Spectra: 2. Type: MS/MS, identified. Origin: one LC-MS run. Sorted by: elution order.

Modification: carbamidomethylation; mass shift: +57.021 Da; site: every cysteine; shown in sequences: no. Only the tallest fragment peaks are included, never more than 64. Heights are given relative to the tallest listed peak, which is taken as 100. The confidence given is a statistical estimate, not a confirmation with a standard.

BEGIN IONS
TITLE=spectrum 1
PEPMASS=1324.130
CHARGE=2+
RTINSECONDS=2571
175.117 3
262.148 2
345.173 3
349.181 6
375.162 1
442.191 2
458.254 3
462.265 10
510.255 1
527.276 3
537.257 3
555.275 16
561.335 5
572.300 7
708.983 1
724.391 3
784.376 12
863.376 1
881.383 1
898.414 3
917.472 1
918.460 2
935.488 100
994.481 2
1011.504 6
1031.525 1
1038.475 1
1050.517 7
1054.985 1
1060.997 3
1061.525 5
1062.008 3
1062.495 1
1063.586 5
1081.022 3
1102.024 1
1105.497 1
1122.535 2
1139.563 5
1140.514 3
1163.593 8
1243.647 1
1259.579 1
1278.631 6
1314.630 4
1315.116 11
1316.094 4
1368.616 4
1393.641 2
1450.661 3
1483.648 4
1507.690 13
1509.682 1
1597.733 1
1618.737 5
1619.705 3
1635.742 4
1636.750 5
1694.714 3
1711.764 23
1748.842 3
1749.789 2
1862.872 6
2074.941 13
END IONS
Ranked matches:
  KTDLNPDNLQGGDDLDPNYVLSSR picked at isotope +1 - probable
Elemental formula: C111H176N32O43 | Monoisotopic mass: 2645.2569 Da | Intensity explained: 87% | Cleavages seen: 20 of 23 | From protein: Creatine kinase B-type (CKB, P12277) | Taxon: Homo sapiens
Assignments:
175.117 y1
262.148 y2
345.173 b3
349.181 y3
375.162 int. PNY
458.254 b4
462.265 y4
555.275 b5-17
561.335 y5
572.300 b5
724.391 y6
784.376 b7
881.383 b8-17
898.414 b8
917.472 y8-18
918.460 y8-17
935.488 y8
994.481 b9-17
1011.504 b9
1050.517 y9
1122.535 b10-17
1139.563 b10
1140.514 b21-18^2+
1163.593 y10
1259.579 y23^2+
1278.631 y11
1314.630 parent-18^2+
1315.116 parent-17^2+
1368.616 b13
1393.641 y12
1450.661 y13
1483.648 b14
1507.690 y14
1618.737 y15-17
1635.742 y15
1636.750 y15 13C
1694.714 b16-17
1711.764 b16
1748.842 y16
1862.872 y17
2074.941 y19

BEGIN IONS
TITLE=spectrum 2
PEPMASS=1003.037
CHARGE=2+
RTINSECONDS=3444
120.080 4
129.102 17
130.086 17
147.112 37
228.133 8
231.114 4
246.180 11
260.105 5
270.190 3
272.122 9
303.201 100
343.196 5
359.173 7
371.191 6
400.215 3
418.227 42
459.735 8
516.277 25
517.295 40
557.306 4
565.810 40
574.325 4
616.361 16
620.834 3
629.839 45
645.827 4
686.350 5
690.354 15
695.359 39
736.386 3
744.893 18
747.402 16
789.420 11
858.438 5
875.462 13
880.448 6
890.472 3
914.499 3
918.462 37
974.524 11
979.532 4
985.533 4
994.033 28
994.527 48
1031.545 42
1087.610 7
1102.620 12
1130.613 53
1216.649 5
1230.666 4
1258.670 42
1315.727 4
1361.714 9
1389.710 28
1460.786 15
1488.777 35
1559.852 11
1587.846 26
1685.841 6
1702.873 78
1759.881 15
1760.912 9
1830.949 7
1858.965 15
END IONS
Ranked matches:
  RLGFSEVELVQMVVDGVK - confident
Elemental formula: C89H149N23O27S | Monoisotopic mass: 2004.0714 Da | Intensity explained: 96% | Cleavages seen: 13 of 17 | From protein: Creatine kinase B-type (CKB, P12277) | Taxon: Homo sapiens
Assignments:
120.080 immonium F
129.102 y1-18
130.086 y1-17
147.112 y1
228.133 int. VQ
231.114 int. MV
246.180 y2
260.105 int. QM
270.190 b2
272.122 int. VDG
303.201 y3
359.173 int. VQM
371.191 int. VVDG
400.215 y4-18
418.227 y4
516.277 b9^2+
517.295 y5
565.810 b10^2+
616.361 y6
620.834 b11-18^2+
629.839 b11^2+
686.350 b12-18^2+
690.354 b6
695.359 b12^2+
736.386 b13-17^2+
744.893 b13^2+
747.402 y7
789.420 b7
858.438 y8-17
875.462 y8
880.448 b16^2+
890.472 a8
918.462 b8
974.524 y9
994.033 parent-18^2+
994.527 parent-17^2+
1031.545 b9
1087.610 y10
1102.620 a10
1130.613 b10
1216.649 y11
1258.670 b11
1315.727 y12
1361.714 a12
1389.710 b12
1460.786 a13
1488.777 b13
1559.852 a14
1587.846 b14
1685.841 b15-17
1702.873 b15
1759.881 b16
1830.949 y17-18
1858.965 b17

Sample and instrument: The sample material stems from Homo sapiens. Peptides were fragmented with HCD.